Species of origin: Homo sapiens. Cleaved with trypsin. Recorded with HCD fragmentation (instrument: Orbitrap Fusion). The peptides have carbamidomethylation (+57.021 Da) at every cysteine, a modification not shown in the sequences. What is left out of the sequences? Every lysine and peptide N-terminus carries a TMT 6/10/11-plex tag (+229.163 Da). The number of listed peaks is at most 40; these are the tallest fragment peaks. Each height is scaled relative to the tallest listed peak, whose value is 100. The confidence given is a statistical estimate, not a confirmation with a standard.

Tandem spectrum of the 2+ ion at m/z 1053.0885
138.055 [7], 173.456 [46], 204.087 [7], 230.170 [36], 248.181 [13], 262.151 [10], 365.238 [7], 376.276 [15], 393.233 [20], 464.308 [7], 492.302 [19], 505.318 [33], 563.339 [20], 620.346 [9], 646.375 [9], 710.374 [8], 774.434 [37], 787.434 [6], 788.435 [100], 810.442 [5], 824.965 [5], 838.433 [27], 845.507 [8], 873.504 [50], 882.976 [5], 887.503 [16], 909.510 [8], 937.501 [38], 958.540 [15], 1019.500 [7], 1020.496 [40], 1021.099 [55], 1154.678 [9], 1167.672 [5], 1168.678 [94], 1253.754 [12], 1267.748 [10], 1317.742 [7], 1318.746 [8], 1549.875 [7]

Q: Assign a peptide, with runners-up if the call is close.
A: YVAM[Oxidation]QVPIAVPADEK
Conf.: almost certain, 99%

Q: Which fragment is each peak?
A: 376.276 = y1, 505.318 = y2, 620.346 = y3, 788.435 = y5, 887.503 = y6, 958.540 = y7, 1168.678 = y9, 1267.748 = y10, 393.233 = b1, 492.302 = b2, 563.339 = b3, 710.374 = b4, 838.433 = b5, 937.501 = b6, 1317.742 = b10, 1549.875 = y13-64, 646.375 = b4-64, 774.434 = b5-64, 873.504 = b6-64, 1154.678 = b9-64, 1253.754 = b10-64, 365.238 = a1, 464.308 = a2, 810.442 = a5, 909.510 = a6, 230.170 = intact tag, 1318.746 = b10 13C